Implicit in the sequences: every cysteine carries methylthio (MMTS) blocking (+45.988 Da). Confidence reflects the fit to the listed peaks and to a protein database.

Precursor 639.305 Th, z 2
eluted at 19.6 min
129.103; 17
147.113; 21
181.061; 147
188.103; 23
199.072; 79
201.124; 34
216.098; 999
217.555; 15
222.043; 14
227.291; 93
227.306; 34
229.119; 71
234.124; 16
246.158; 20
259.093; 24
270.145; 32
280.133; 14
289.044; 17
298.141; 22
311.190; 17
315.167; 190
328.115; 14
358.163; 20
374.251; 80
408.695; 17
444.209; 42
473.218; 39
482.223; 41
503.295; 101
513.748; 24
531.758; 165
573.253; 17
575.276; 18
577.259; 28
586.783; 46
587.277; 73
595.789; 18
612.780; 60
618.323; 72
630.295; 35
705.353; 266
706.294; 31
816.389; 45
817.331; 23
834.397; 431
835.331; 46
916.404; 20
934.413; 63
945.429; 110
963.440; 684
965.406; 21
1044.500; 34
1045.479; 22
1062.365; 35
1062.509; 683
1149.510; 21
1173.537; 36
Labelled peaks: 147.113 is y1 +K | 374.251 is y3 +AR | 503.295 is y4 +E | 618.323 is y5 +D | 705.353 is y6 +S | 834.397 is y7 +E | 963.440 is y8 +E | 482.223 is y8++ | 1062.509 is y9 +V | 531.758 is y9++ | 595.789 is y10++ +Q | 216.098 is b2 +SQ | 315.167 is b3 +V | 444.209 is b4 +E | 573.253 is b5 +E | 129.103 is y1-H2O | 816.389 is y7-H2O | 408.695 is y7-H2O++ | 945.429 is y8-H2O | 473.218 is y8-H2O++ | 1044.500 is y9-H2O | 1045.479 is y9-NH3 | 1173.537 is y10-NH3 | 586.783 is y10-H2O++ | 587.277 is y10-NH3++ | 199.072 is b2-NH3 | 298.141 is b3-NH3 | 188.103 is a2 | 630.295 is parent-H2O++ | 201.124 is int(VE-CO) | 229.119 is int(VE) | 259.093 is int(EE) | 358.163 is int(VEE)
Sequence: SQVEESDEARK
P(correct): 0.99
Chemical formula: C50H84N16O23
Monoisotopic mass: 1276.5895 Da
Neutral mass: 1276.595 Da
Residues whose order the peaks leave open: A9-R10

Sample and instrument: Biological source: Arabidopsis thaliana. Experimental condition: strain: Col-0; material: seedlings, 7-day-old; extract: streptavidin pull-down of biotinylated proteins, on-bead trypsin digest. Proteolysis: trypsin. Instrument: Orbitrap Exploris 480, HCD.